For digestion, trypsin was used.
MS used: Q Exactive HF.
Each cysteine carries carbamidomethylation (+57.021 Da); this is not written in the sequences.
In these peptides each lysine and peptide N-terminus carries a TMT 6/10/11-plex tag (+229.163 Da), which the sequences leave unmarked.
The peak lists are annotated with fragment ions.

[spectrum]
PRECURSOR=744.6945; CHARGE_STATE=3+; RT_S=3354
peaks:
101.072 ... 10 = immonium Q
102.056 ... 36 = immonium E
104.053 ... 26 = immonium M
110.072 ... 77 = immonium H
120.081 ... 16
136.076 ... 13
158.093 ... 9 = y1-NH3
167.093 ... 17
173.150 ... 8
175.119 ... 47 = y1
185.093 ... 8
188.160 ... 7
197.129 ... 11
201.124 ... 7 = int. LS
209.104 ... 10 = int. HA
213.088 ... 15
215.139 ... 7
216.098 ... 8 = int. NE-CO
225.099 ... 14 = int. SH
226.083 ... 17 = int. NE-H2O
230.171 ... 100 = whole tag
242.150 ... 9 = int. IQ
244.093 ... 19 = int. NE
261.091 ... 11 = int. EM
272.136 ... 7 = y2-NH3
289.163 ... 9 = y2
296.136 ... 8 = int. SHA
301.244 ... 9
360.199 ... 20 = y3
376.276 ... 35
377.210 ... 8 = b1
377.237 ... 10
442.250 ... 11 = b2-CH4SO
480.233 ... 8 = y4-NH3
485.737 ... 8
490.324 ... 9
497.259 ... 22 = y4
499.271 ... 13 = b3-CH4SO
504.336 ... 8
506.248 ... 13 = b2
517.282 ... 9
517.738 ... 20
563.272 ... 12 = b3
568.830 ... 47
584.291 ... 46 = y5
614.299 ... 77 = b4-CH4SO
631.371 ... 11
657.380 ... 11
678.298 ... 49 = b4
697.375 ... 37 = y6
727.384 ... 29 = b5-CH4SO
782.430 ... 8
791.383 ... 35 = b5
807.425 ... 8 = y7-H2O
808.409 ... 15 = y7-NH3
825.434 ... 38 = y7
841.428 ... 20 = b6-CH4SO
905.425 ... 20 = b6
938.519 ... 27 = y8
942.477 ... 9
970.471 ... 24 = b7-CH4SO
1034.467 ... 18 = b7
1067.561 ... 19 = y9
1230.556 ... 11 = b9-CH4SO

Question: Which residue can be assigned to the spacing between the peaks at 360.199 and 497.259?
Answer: Gap of 137.060 observed, consistent with residue mass 137.059 for histidine (H).

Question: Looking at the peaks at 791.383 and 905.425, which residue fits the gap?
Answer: Peak-to-peak difference 114.042; matches asparagine (N), residue mass 114.043.

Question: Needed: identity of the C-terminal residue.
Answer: Arginine, R.

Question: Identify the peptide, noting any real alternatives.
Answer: {"M(ox)EGDLNEMEIQLSHANR": 0.99}